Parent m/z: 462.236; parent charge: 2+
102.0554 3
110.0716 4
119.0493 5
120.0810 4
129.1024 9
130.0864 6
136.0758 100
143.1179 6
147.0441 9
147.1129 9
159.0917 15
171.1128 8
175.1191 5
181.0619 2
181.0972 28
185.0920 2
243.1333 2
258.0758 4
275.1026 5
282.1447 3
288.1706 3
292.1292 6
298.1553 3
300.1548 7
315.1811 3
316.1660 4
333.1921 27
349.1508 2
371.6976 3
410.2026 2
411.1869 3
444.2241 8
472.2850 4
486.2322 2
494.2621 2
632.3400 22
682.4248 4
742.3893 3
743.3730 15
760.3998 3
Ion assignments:
147.11 → y1
333.19 → y2
632.34 → y5
760.40 → y6
292.13 → b2
349.15 → b3
129.10 → y1-H2O
130.09 → y1-NH3
315.18 → y2-H2O
316.17 → y2-NH3
742.39 → y6-H2O
743.37 → y6-NH3
371.70 → y6-H2O++
275.10 → b2-NH3
444.22 → b4-H2O
143.12 → internal-GL-CO
171.11 → internal-GL
243.13 → internal-LE
282.14 → internal-GLE-H2O
300.15 → internal-GLE
486.23 → internal-GLEW
102.06 → Imm-E
136.08 → Imm-Y
159.09 → Imm-W
Sequences that fit:
1) YQGLEWK - 99%
Theoretical neutral mass: 922.4549 Da
Matched intensity: 76%
Cleavages seen: 5 of 6
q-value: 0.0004
Protein: ATP-binding cassette sub-family B member 6 (ABCB6, Q9NP58)
Position in protein: 483-489
Taxon: Homo sapiens
Order not fixed by the main ion series: L4-E5

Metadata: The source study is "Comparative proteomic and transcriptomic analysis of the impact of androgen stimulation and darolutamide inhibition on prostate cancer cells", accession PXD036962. The sample under study is from Homo sapiens. The sample: strain: VCaP; material: prostate cancer cell line. Digestion enzyme: trypsin. The peptide ions were fragmented by HCD; the mass spectrometer was Q Exactive Plus.